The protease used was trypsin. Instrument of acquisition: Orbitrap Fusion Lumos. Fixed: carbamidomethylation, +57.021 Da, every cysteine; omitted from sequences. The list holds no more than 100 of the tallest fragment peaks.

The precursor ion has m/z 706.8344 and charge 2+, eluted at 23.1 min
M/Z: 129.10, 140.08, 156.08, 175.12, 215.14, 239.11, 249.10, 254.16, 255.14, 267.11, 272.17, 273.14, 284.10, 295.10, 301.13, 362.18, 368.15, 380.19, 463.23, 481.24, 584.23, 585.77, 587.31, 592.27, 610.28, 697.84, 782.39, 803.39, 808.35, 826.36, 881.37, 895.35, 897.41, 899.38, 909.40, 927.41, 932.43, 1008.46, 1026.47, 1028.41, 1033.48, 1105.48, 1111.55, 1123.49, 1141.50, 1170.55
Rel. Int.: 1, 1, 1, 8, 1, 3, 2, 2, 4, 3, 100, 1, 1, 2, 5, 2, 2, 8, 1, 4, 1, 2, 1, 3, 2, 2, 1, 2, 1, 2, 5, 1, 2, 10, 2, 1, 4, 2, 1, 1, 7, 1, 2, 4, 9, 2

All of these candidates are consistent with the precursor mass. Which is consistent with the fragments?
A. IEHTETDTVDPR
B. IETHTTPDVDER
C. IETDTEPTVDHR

The answer is IEHTETDTVDPR, option A. Per candidate, the matched b and y ions number 15 for A, 5 for B and 3 for C.

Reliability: 99%
Fragment annotation: y2 272.17 | b10 1141.50 | y1 175.12 | b3 380.19 | y9 1033.48 | b10-H2O 1123.49 | y8 932.43 | b4 481.24 | y2-NH3 255.14 | int. EH 267.11 | int. HT 239.11 | b5-H2O 592.27 | y7 803.39 | y10(2+) 585.77 | b3-H2O 362.18 | b5 610.28 | int. EHT 368.15 | b8-H2O 909.40 | y2-H2O 254.16 | b9-H2O 1008.46 | b7 826.36 | precursor-H2O(2+) 697.84 | y10 1170.55 | int. EH-H2O 249.10 | y5 587.31 | a2 215.14 | b9 1026.47 | b4-H2O 463.23 | b8 927.41 | b7-H2O 808.35